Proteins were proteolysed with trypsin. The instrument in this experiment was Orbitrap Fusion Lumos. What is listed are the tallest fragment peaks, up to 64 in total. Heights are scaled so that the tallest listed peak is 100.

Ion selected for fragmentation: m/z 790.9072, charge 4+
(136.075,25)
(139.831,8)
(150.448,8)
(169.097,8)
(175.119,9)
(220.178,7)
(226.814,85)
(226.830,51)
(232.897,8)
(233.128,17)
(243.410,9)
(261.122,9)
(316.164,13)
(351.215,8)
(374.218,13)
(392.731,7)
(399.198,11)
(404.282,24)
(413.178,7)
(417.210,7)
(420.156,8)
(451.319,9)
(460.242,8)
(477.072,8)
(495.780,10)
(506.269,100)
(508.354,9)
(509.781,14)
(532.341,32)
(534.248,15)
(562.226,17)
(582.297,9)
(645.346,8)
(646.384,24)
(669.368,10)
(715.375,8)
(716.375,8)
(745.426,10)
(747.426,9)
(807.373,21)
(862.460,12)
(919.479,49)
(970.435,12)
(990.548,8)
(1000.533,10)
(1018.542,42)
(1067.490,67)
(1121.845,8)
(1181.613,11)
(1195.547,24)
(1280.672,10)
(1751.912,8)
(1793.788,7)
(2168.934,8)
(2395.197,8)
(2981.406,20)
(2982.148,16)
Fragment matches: {"175.119": "y1 +R", "506.269": "y4 +PYA", "807.373": "y6 +WD", "970.435": "y7 +Y", "1067.490": "y8 +P", "534.248": "y8(2+)", "1195.547": "y10 +GA", "404.282": "b1 +[+304.2071]-V", "532.341": "b2 +Q", "646.384": "b3 +N", "747.426": "b4 +T", "862.460": "b5 +N[+0.9840]", "919.479": "b6 +G", "1018.542": "b7 +V", "1181.613": "b8 +Y", "1280.672": "b9 +V", "1000.533": "b7-H2O", "990.548": "a7", "169.097": "internal PA", "233.128": "internal PY-CO", "261.122": "internal PY", "316.164": "internal PAF", "417.210": "internal PAFT", "562.226": "internal PYWD", "136.075": "imm Y"}
Best match: [+304.2071]-VQNTN[+0.9840]GVYVVPAFTGLGAPYWDPYAR
Match confidence: 0.99
PTMs: a TMTpro tag on the N-terminus and deamidation on N5; Molecular formula: C142[13C]7H215N33[15N]2O41; Calculated mass: 3159.5990 Da; Intensity explained: 58%; Residues whose order the peaks leave open: V10-L16, G17-A18, W21-D22, P23-A25